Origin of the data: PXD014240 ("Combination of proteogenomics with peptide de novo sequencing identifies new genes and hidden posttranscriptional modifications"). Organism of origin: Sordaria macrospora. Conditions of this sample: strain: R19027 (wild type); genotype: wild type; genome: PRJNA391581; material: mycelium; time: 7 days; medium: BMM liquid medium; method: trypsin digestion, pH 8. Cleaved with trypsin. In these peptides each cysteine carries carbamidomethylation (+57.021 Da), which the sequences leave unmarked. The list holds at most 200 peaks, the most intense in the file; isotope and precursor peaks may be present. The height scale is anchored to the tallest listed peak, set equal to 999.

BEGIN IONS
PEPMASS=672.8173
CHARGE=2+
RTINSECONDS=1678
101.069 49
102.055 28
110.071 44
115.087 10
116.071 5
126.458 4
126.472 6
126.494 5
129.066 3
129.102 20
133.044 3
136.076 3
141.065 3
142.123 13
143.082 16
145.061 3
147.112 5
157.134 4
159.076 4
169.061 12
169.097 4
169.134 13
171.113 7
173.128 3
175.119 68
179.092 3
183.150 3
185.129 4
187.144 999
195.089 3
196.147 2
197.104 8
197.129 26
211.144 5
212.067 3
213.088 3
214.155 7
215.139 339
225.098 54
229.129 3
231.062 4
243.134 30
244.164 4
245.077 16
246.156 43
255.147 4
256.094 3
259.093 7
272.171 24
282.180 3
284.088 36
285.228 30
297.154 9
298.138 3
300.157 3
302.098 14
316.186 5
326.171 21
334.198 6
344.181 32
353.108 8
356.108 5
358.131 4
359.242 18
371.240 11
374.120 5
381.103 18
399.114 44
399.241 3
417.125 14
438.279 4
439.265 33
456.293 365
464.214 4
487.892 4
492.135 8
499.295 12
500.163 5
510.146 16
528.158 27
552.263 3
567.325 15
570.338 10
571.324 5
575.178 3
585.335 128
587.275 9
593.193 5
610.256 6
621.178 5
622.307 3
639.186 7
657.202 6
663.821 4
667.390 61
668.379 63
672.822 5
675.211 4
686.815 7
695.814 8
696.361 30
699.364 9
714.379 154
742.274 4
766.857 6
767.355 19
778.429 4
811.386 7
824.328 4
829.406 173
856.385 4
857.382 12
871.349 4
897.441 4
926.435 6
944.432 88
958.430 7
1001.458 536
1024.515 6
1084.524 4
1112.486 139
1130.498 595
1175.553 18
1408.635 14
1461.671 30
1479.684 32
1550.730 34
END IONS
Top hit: TLEGDDEEPLAR 99%
Modified residues: none
Mass error: -0.3 ppm
Backbone bonds with an ion: 10 of 11
Protein match: Autophagy-related protein 28 (SMACR_04930, A0A8S8ZNK4)
Position in protein: 302-313
Taxon: Sordaria macrospora
Observed mass: 1343.620 Da
Marked peaks:
a(2)+	187.144
y(10)+	1130.498
y(9)+	1001.458
y(4)+	456.293
b(2)+	215.139
y(7)+	829.406
y(6)+	714.379
y(10)-H2O+	1112.486
y(5)+	585.335
y(8)+	944.432
y(1)+	175.119
y(2)+	246.156
int(EGD-H2O)	284.088
y(4)-NH3+	439.265
b(3)+	344.181
int(LE)	243.134
y(6)-H2O+	696.361
imm E	102.055
b(2)-H2O+	197.129
b(3)-H2O+	326.171
y(3)+	359.242
int(DE)	245.077
y(5)-H2O+	567.325
int(EGDD)	417.125
int(EGD)	302.098
int(EE)	259.093
int(PL)	211.144
p++	672.822
int(DEE-H2O)	356.108
a(3)+	316.186
int(DEE)	374.120
y(4)-H2O+	438.279
int(LA-CO)	157.134
int(LA)	185.129
int(DD)	231.062
y(2)-NH3+	229.129
int(LEG)	300.157
int(PL-CO)	183.150
int(PLA)	282.180